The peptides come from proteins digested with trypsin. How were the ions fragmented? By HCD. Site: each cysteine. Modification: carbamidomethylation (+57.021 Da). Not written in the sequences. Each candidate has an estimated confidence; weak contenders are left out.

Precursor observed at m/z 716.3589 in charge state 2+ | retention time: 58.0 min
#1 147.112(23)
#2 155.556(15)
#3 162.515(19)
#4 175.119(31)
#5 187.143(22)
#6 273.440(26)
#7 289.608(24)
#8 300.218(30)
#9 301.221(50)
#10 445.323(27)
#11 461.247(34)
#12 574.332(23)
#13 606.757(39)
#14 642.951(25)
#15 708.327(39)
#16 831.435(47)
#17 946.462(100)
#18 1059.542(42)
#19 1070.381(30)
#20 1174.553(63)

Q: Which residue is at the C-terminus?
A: Arginine, written R.

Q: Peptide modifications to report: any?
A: No.

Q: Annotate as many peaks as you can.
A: 175.119: y(1), 461.247: y(4), 574.332: y(5), 831.435: y(7), 946.462: y(8), 1059.542: y(9)

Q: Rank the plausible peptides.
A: KEDIDQEITNAR (0.99)

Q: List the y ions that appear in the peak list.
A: y1, y4, y5, y7, y8 and y9.